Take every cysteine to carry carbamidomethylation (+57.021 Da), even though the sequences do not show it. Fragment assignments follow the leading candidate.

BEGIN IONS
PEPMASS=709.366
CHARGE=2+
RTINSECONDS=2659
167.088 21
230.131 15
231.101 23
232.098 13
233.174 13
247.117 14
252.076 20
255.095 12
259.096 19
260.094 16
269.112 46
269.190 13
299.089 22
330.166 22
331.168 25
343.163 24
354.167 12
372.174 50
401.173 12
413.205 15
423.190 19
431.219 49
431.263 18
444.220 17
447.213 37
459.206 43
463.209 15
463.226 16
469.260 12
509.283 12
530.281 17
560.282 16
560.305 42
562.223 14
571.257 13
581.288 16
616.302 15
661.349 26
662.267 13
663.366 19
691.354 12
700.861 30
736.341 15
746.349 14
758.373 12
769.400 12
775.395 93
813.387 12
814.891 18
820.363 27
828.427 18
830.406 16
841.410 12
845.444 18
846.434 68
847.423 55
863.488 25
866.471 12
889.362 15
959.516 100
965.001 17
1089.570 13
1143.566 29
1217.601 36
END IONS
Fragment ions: 959.52 [y9] | 775.40 [y7] | 846.43 [y8] | 372.17 [int(IEE)] | 459.21 [b4] | 560.31 [y5] | 1217.60 [y11] | 661.35 [y6] | 343.16 [int(LNS(fo))] | 330.17 [b3] | 828.43 [y8-H2O] | 354.17 [int(IEE-H2O)] | 758.37 [y7-NH3]
Proposed peptide: SIEELANTLNS(fo)AK
Chance of being right: 0.85
Formula: C59H100N16O24
Matched intensity: 36%
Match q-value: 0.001
Neutral mass: 1416.717 Da
Stretches of unproven order: S1-I2, L9-K13

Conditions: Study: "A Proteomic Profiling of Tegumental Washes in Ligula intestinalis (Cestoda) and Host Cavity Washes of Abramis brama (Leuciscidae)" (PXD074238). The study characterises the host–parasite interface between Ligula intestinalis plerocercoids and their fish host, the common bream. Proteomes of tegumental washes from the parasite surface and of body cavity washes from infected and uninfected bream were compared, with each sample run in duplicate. Sample conditions: extract: PBS wash with protease inhibitors. Protein digestion was performed with trypsin. MS used: timsTOF Pro.